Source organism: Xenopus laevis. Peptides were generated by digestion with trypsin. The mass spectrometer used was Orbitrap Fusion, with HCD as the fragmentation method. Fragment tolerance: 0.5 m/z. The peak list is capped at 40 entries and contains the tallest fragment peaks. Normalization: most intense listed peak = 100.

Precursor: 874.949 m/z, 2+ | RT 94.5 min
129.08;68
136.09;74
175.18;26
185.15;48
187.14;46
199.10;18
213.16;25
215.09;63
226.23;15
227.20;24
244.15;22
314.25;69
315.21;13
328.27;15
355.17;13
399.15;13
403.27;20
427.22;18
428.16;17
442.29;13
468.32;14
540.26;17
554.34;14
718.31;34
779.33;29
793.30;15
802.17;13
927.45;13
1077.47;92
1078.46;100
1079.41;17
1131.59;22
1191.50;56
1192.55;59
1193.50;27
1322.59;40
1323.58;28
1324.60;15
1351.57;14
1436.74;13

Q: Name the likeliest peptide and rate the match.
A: TIVLMNPFDSDLVER
ID confidence: 0.99

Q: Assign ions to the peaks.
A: 1077.47 = y9+; 314.25 = b3+; 215.09 = b2+; 1191.50 = y10+; 187.14 = a2+; 1322.59 = y11+; 718.31 = y6+; 1323.58 = y11+ M+1; 175.18 = y1+; 403.27 = y3+; 427.22 = b4+; 540.26 = b5-H2O+

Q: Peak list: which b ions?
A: b2, b3 and b4.

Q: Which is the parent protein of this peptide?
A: Long-chain-fatty-acid--CoA ligase (XELAEV_18005359mg, A0A974DXI3), residues 223 to 237; number of other genes with the same peptide: 1.

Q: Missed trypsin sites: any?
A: It has none.